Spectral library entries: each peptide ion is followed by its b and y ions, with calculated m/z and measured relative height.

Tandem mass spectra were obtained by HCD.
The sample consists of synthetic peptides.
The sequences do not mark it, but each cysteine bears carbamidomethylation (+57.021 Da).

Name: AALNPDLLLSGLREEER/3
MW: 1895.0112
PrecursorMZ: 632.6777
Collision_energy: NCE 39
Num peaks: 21
143.081 17 b_2
175.119 30 y_1
256.166 12 b_3
304.162 40 y_2
370.208 3 b_4
433.204 7 y_3
444.730 4 y_7^2+
488.246 8 y_8^2+
544.788 20 y_9^2+
562.247 5 y_4
601.330 18 y_10^2+
657.872 71 y_11^2+
715.386 25 y_12^2+
763.912 100 y_13^2+
820.934 24 y_14^2+
877.476 9 y_15^2+
888.453 2 y_7
912.994 1 y_16^2+
975.485 3 y_8
1088.569 3 y_9
1201.654 2 y_10

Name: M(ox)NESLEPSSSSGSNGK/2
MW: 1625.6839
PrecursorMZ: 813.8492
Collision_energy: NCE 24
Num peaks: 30
147.113 1 y_1
204.134 2 y_2
262.086 15 b_2
318.177 2 y_3
391.128 17 b_3
405.209 1 y_4
454.209 1 y_10^2+
462.231 2 y_5
478.160 9 b_4
549.263 3 y_6
591.244 7 b_5
636.295 3 y_7
683.310 1 y_14^2+
720.287 25 b_6
723.327 3 y_8
740.332 1 y_15^2+
810.359 3 y_9
904.372 1 b_8
907.412 100 y_10
991.404 1 b_9
1036.454 28 y_11
1078.436 1 b_10
1149.538 10 y_12
1165.468 1 b_11
1222.489 1 b_12
1236.570 19 y_13
1309.521 1 b_13
1365.613 6 y_14
1423.564 1 b_14
1479.656 1 y_15

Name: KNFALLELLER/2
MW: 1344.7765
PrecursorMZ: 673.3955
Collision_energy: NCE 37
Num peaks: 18
175.119 57 y_1
243.145 20 b_2
304.162 9 y_2
344.213 1 b_6^2+
390.214 10 b_3
417.246 14 y_3
461.251 10 b_4
530.330 48 y_4
574.335 11 b_5
659.372 44 y_5
687.419 7 b_6
772.456 86 y_6
816.461 4 b_7
885.540 91 y_7
929.545 2 b_8
956.578 95 y_8
1103.646 100 y_9
1217.689 95 y_10

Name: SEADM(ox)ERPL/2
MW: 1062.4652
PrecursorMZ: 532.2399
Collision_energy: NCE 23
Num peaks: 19
217.082 72 b_2
229.155 29 y_2
288.119 15 b_3
331.171 4 y_5^2+
385.256 10 y_3
388.684 5 y_6^2+
403.146 7 b_4
418.166 2 b_7^2+
424.203 44 y_7^2+
466.693 3 b_8^2+
488.724 5 y_8^2+
514.298 13 y_4
550.181 3 b_5
661.334 15 y_5
679.224 4 b_6
776.361 37 y_6
835.325 29 b_7
847.398 100 y_7
976.440 1 y_8

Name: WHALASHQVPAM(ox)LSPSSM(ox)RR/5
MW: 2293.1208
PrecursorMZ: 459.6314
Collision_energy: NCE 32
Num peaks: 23
175.119 34 y_1
324.146 48 b_2
326.663 3 y_5^2+
366.179 3 y_9^3+
375.190 100 y_6^2+
395.183 12 b_3
402.201 9 b_7^2+
418.706 50 y_7^2+
466.230 80 b_8^2+
475.248 63 y_8^2+
478.255 3 y_3
508.267 11 b_4
515.765 89 b_9^2+
548.766 14 y_9^2+
564.291 17 b_10^2+
565.287 3 y_4
579.304 8 b_5
584.284 4 y_10^2+
599.809 49 b_11^2+
673.327 9 b_12^2+
803.395 9 b_7
931.453 4 b_8
1030.522 18 b_9

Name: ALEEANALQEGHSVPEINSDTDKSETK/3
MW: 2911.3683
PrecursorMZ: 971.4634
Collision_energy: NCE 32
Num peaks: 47
147.113 6 y_1
185.128 100 b_2
248.160 18 y_2
314.171 28 b_3
377.203 4 y_3
443.214 25 b_4
464.235 27 y_4
505.735 2 y_9^2+
514.251 12 b_5
562.757 8 y_10^2+
592.330 35 y_5
619.299 13 y_11^2+
628.294 9 b_6
683.820 4 y_12^2+
699.331 19 b_7
707.357 8 y_6
725.352 4 b_14^2+
732.347 71 y_13^2+
808.405 23 y_7
812.415 6 b_8
825.397 4 y_15^2+
893.926 4 y_16^2+
922.437 13 y_17^2+
923.432 16 y_8
986.958 8 y_18^2+
1010.464 27 y_9
1050.988 11 y_19^2+
1069.516 3 b_10
1103.517 2 b_21^2+
1107.530 37 y_20^2+
1124.507 36 y_10
1143.048 23 y_21^2+
1200.070 30 y_22^2+
1235.588 42 y_23^2+
1237.591 19 y_11
1263.596 4 b_12
1300.109 23 y_24^2+
1350.628 8 b_13
1364.631 22 y_25^2+
1366.633 8 y_12
1449.697 14 b_14
1463.686 95 y_13
1562.754 10 y_14
1649.786 11 y_15
1786.845 3 y_16
1788.876 2 b_17
1843.867 5 y_17

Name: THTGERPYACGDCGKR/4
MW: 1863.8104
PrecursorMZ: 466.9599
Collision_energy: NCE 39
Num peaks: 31
175.119 65 y_1
180.621 5 y_3^2+
239.114 100 b_2
260.637 35 y_4^2+
303.214 12 y_2
318.150 6 y_5^2+
340.162 8 b_3
341.667 3 b_6^2+
346.661 3 y_6^2+
360.235 60 y_3
390.193 4 b_7^2+
426.676 9 y_7^2+
462.195 3 y_8^2+
471.725 15 b_8^2+
507.244 8 b_9^2+
509.226 3 y_13^3+
520.266 84 y_4
542.909 2 y_14^3+
587.259 2 b_10^2+
592.253 4 y_10^2+
635.293 22 y_5
670.303 4 y_11^2+
682.327 2 b_6
692.314 47 y_6
734.825 4 y_12^2+
763.335 22 y_13^2+
813.859 3 y_14^2+
852.345 24 y_7
923.382 11 y_8
1086.446 3 y_9
1183.498 6 y_10